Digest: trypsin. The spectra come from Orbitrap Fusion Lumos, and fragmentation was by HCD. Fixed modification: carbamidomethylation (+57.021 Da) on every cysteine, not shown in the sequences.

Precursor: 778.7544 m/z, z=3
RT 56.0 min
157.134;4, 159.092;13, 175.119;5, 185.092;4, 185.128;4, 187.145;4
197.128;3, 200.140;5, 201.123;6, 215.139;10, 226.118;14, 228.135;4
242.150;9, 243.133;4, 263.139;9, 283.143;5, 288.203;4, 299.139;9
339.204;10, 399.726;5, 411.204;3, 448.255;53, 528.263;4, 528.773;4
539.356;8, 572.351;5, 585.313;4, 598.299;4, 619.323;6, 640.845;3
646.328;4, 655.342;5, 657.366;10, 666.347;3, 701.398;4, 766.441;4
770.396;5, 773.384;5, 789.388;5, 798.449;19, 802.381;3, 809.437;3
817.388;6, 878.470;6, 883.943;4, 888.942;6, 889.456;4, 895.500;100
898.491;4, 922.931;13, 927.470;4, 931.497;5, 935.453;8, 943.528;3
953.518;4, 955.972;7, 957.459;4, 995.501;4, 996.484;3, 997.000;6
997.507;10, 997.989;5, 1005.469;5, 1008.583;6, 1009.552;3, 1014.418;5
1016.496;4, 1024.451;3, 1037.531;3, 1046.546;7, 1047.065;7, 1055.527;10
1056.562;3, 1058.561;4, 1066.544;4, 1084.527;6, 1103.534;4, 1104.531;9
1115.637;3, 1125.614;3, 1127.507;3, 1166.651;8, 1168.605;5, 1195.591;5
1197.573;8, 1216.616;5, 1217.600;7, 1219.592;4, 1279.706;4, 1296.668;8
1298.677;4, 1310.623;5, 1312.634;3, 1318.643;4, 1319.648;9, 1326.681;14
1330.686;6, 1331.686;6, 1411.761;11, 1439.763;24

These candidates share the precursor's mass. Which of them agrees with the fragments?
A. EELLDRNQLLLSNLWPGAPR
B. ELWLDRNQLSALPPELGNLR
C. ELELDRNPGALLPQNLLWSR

Choice B (ELWLDRNQLSALPPELGNLR).

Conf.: almost certain, 99%
Interpreted peaks: 157.134 [internal AL-CO] | 159.092 [immonium W] | 175.119 [y1] | 185.128 [internal AL] | 200.140 [internal NL-CO] | 201.123 [internal LS] | 215.139 [a2] | 228.135 [internal NL] | 242.150 [internal QL] | 243.133 [b2] | 288.203 [y2] | 399.726 [y7(2+)] | 411.204 [b3-H2O] | 448.255 [y8(2+)] | 528.263 [b8(2+)] | 572.351 [y5] | 619.323 [b10-H2O(2+)] | 701.398 [y6] | 798.449 [y7] | 878.470 [y8-NH3] | 895.500 [y8] | 927.470 [b7] | 953.518 [y17(2+)] | 1008.583 [y9] | 1055.527 [b8] | 1166.651 [y11] | 1168.605 [b9] | 1298.677 [a11] | 1326.681 [b11] | 1411.761 [a12] | 1439.763 [b12]